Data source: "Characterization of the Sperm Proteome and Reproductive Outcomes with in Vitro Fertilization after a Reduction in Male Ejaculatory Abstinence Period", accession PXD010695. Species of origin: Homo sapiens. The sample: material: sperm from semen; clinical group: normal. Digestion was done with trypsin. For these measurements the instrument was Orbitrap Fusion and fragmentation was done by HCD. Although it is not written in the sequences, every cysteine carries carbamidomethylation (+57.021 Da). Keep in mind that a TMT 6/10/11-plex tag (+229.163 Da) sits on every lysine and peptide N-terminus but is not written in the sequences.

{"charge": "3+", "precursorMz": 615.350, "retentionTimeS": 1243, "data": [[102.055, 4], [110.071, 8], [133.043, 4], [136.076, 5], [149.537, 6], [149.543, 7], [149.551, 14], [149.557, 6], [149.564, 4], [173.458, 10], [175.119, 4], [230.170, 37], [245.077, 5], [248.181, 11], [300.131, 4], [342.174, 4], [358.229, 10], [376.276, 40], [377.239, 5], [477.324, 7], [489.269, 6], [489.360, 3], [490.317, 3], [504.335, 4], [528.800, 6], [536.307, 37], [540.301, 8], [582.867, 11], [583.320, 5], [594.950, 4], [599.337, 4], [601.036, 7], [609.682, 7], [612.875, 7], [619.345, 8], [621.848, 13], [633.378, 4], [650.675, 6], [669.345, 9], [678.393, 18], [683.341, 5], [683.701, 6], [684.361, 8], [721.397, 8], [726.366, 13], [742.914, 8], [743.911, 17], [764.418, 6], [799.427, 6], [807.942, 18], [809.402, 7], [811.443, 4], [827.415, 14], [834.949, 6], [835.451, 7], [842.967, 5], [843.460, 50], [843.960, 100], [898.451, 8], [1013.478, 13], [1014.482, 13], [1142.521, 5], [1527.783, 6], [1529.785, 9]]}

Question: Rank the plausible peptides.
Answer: QMMGGFKETK
Match probability: 98%

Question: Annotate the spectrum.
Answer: {"376.276": "y1+", "477.324": "y2+", "612.875": "y7++", "678.393": "y8++", "743.911": "y9++", "358.229": "b1+", "489.269": "b2+", "684.361": "b8++", "102.055": "immonium E", "230.170": "intact tag"}

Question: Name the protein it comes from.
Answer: Protein kinase C and casein kinase substrate in neurons protein 2 (PACSIN2, Q9UNF0), residues 123 to 132.

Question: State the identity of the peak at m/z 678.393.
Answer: The annotation at m/z 678.393 is y8++, which stands for the last 8 residues (MGGFKETK), charge 2+.

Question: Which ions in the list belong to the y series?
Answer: y1, y2, y7, y8 and y9.